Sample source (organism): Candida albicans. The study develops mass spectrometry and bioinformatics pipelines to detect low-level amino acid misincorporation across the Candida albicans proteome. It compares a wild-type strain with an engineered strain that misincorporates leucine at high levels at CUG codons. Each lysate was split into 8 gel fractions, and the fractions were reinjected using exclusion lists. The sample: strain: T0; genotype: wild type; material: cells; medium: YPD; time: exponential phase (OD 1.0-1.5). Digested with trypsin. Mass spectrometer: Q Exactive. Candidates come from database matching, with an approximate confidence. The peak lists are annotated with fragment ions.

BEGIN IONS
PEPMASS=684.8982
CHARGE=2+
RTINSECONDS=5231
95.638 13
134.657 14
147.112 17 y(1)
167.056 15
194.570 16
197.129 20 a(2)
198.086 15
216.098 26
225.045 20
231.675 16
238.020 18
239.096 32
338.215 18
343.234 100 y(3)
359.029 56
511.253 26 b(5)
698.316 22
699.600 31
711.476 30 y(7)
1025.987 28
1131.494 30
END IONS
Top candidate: [-17.0265]-QISQAFAALLPVK [0.90]
Mods: cyclisation to pyroglutamate on the N-terminus
Formula: C65H105N15O17
Theoretical neutral mass: 1367.7813 Da
Explained intensity: 34%
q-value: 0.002
Protein: GMP synthase [glutamine-hydrolyzing] (GUA1, Q5APF2)
Residues the ladder does not order: Q1-A5, A7-L10, P11-V12